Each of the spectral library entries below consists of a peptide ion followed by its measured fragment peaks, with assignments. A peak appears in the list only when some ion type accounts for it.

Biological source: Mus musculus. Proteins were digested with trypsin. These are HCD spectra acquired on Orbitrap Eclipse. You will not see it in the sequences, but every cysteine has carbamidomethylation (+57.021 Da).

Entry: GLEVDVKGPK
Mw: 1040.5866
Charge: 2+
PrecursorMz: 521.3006
MZ: [84.0444, 84.0806, 86.0962, 102.0549, 129.1022, 130.0859, 143.1178, 147.1133, 171.1126, 226.1548, 244.1661, 300.1562, 301.1874, 322.1910, 371.7286, 427.2437, 429.2827, 436.2464, 528.3518, 643.3776, 742.4473, 853.4760, 871.4913]
rel_int: [87, 153, 583, 132, 296, 49, 999, 58, 455, 52, 71, 133, 249, 40, 61, 339, 77, 102, 127, 410, 461, 110, 511]
label: ["immonium E-H2O", "immonium K-NH3", "immonium L/I", "immonium E", "y1-H2O", "y1-NH3", "a2", "y1", "b2", "y2-H2O", "y2", "b3", "y3", "y6^2+", "y7^2+", "y8-H2O^2+", "y4", "y8^2+", "y5", "y6", "y7", "y8-H2O", "y8"]
Conf.: 0.99

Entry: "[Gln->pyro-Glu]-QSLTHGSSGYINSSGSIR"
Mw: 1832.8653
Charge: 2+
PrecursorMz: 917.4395
MZ: [110.0705, 136.0749, 158.0923, 167.0917, 173.1269, 175.1177, 195.0867, 201.1230, 211.1187, 228.1335, 239.1116, 413.1999, 522.2662, 532.2507, 550.2620, 606.3226, 607.2791, 694.3141, 702.3338, 711.3376, 720.3608, 761.8584, 820.3561, 833.4436, 838.3519, 908.4330, 996.5093, 1001.4277, 1053.5316, 1114.5177, 1140.5553, 1227.5852, 1266.5907, 1284.6069, 1421.6685]
rel_int: [733, 94, 65, 135, 150, 285, 162, 95, 97, 67, 102, 83, 296, 124, 216, 128, 131, 137, 71, 272, 224, 82, 79, 135, 88, 101, 59, 81, 179, 83, 289, 375, 132, 999, 135]
label: ["immonium H", "immonium Y", "y1-NH3", "int(HG-CO)", "int(SL-CO)", "y1", "int(HG)", "int(SL)", "int(TH-CO)", "int(IN)", "int(TH)", "b4", "a5", "b5-H2O", "b5", "y6", "b6", "b7", "y14-H2O^2+", "y14^2+", "y7", "y15^2+", "b9-H2O", "y8", "b9", "prec-H2O^2+", "y9", "b10", "y10", "b11", "y11", "y12", "y13-H2O", "y13", "y14"]
Conf.: 0.99